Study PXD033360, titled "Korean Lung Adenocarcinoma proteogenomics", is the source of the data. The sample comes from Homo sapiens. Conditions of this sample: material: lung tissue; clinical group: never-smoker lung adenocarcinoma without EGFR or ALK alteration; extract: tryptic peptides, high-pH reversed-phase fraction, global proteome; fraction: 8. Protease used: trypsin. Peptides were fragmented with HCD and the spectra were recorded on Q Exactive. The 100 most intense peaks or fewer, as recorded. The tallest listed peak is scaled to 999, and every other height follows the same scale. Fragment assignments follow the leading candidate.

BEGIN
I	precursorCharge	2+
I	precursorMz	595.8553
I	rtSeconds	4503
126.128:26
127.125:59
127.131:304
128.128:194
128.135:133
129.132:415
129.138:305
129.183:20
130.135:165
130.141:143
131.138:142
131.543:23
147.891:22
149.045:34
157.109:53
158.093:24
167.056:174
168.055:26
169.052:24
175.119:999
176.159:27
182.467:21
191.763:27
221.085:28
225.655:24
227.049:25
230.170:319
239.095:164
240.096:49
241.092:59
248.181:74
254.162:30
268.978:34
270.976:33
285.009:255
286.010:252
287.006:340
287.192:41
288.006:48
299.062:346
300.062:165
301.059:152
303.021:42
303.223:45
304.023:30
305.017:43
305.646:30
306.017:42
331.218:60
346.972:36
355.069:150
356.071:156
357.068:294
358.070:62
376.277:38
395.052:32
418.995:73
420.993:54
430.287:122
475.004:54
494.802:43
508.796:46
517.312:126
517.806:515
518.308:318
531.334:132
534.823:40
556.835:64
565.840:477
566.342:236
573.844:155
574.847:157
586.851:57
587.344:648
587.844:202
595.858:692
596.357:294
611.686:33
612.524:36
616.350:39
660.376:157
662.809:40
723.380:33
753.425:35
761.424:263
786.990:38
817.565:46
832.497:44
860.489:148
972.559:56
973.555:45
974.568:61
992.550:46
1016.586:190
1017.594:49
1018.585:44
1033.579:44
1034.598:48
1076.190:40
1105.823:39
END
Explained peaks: 175.12 is y1; 331.22 is b1; 430.29 is b2; 531.33 is b3; 660.38 is b4; 761.42 is b5; 860.49 is b6; 1016.59 is b7; 508.80 is b7^2; 157.11 is y1-H2O; 158.09 is y1-NH3; 303.22 is a1; 832.50 is a6; 586.85 is parent-H2O^2; 587.34 is parent-NH3^2; 595.86 is parent^2; 230.17 is cleaved tag; 126.13 is reporter; 127.13 is reporter; 127.13 is reporter; 128.13 is reporter; 128.14 is reporter; 129.13 is reporter; 129.14 is reporter; 130.14 is reporter; 130.14 is reporter; 131.14 is reporter; 587.84 is parent-NH3^2 13C; 596.36 is parent^2 13C; 1017.59 is b7 13C
Best candidate: [TMT6plex]-TVTETVRR
ID confidence: confident, 98%
Other contenders: none
Mods: a TMT 6/10/11-plex tag on the N-terminus
Monoisotopic mass: 1189.6982 Da
Mass error: -1.8 ppm
Share of listed intensity explained: 50%
Protein match: Phospholipid-transporting ATPase ABCA3 (ABCA3, Q99758)
Residues: 92-99
Species: Homo sapiens
Precursor neutral mass: 1189.696 Da
Order taken from the database: none